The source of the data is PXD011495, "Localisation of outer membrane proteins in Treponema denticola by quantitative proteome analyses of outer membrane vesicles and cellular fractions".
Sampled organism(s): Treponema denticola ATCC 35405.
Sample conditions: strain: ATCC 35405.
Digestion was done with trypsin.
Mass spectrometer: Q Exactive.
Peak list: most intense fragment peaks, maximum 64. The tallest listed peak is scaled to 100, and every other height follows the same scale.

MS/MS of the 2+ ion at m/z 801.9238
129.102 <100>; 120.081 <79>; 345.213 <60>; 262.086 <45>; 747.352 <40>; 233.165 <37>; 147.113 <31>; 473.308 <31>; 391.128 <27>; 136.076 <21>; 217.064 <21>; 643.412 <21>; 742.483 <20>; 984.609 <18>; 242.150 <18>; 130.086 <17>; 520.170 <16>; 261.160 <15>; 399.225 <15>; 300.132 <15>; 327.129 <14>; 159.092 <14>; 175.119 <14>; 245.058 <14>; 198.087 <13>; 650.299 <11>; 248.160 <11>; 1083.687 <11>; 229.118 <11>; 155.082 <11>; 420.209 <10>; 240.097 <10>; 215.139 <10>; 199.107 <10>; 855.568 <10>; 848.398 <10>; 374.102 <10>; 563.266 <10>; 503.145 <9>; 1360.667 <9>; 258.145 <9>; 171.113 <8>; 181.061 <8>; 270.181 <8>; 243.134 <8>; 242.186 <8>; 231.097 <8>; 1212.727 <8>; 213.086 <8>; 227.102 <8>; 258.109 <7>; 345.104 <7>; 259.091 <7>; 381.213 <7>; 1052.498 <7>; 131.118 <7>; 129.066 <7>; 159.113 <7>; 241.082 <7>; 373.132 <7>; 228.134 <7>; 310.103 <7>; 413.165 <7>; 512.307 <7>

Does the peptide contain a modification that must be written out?
Yes; oxidation on M1.

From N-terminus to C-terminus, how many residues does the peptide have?
Residue count: 14.

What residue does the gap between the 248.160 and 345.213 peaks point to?
Observed difference: 97.053. Matching residue: proline (P). Residue mass: 97.053.

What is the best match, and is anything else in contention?
  M(ox)NEEVEIVGIKPTK	0.99

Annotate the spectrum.
y1: 147.113
y2: 248.160
y3: 345.213
y4: 473.308
y6: 643.412
y7: 742.483
y8: 855.568
y9: 984.609
y10: 1083.687
y11: 1212.727
b2: 262.086
b3: 391.128
b4: 520.170
y1-18: 129.102
y1-17: 130.086
b2-64: 198.087
b2-17: 245.058
b3-64: 327.129
b3-17: 374.102
b4-17: 503.145
internal IVG: 270.181
internal EIVG: 399.225

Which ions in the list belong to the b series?
b2, b3 and b4.

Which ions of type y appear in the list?
y1, y2, y3, y4, y6, y7, y8, y9, y10 and y11.

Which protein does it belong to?
Elongation factor Tu (tuf, Q73PN3), residues 240 to 253.

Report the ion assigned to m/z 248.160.
m/z: 248.160 | Ion: y2 | Description: the last 2 residues (TK), charge 1+